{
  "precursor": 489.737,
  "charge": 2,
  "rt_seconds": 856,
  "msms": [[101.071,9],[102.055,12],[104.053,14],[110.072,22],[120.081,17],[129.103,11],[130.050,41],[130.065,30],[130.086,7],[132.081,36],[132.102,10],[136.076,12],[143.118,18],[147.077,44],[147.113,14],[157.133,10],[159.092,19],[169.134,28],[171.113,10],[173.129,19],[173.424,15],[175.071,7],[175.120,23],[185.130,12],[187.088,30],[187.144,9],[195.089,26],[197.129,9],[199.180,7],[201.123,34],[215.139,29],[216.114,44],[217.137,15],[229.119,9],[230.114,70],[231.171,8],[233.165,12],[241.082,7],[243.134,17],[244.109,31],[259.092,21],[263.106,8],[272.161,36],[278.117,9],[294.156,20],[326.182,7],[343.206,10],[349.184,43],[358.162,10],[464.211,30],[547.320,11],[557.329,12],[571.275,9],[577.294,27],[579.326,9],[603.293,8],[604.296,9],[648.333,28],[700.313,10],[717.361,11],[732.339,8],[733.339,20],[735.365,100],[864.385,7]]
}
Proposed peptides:
- GWSAIDSSR | 99%
Mods: none | Molecular formula: C41H63N13O15 | Theoretical neutral mass: 977.4567 Da | Share of listed intensity explained: 31% | Bonds covered: 6 of 8 | Precursor neutral mass: 977.459 Da | Order not shown by the fragments: G1-W2
Assigned peaks:
159.092 immonium W
175.120 y1
216.114 a2
244.109 b2
272.161 internal SAI
349.184 y3
464.211 y4
577.294 y5
648.333 y6
717.361 y7-18
735.365 y7

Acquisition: Sample species: Arabidopsis thaliana. RNA polymerase V was affinity purified from an Arabidopsis thaliana T87 cell line stably expressing FLAG-tagged NRPE1 and analysed by LC-MS/MS to confirm its subunit composition, supporting a cryo-EM structure of the Pol V elongation complex bound to KTF1. A single run was acquired. Recorded for this sample: strain: T87 cell line; material: cultured cells; genotype: stably expressing 3xFLAG-10xHis-NRPE1 and GFP; extract: anti-FLAG affinity purified Pol V complex; medium: JPL3 medium. The peptides come from proteins digested with trypsin. Note that the data were acquired on Q Exactive with HCD fragmentation.